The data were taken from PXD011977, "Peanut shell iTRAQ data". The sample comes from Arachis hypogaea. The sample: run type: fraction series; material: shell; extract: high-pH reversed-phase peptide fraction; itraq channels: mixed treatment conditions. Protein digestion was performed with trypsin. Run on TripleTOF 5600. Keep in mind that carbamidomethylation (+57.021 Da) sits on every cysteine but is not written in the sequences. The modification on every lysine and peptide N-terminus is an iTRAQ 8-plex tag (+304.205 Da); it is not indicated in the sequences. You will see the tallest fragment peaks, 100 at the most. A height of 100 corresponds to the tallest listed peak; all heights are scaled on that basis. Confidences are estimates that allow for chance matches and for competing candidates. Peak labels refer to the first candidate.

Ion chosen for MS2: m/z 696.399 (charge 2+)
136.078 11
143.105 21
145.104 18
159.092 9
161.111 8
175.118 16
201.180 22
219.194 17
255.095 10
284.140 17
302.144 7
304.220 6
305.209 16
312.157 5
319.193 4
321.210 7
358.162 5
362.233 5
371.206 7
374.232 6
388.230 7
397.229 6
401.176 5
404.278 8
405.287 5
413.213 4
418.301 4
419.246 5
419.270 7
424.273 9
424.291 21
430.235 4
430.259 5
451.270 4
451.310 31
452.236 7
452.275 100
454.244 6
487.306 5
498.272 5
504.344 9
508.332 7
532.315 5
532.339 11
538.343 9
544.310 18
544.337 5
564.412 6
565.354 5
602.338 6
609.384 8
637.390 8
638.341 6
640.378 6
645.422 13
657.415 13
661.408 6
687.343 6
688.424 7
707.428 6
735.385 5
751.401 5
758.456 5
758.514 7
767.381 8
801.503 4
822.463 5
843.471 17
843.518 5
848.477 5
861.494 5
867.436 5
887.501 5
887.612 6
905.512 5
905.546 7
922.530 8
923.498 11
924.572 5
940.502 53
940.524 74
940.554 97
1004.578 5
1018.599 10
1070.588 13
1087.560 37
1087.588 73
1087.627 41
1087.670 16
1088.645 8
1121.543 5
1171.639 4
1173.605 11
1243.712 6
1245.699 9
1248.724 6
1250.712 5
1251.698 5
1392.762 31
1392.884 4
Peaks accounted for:
- immonium W, 159.092
- y1+, 175.118
- whole tag, 305.209
- y3-NH3+, 371.206
- y3+, 388.230
- a1+, 424.291
- b1+, 452.275
- internal PWIG, 454.244
- y4+, 487.306
- y5+, 544.310
- y6-NH3+, 640.378
- y6+, 657.415
- a3+, 707.428
- y7+, 843.471
- b4+, 848.477
- b5-H2O+, 887.501
- b5+, 905.512
- y8-NH3+, 923.498
- y8+, 940.524
- b6+, 1004.578
Candidates, best first: {"FPWIGVVNR": "99%"}
Explained intensity: 28%
Backbone bonds with an ion: 7 of 8
Measured neutral mass: 1390.783 Da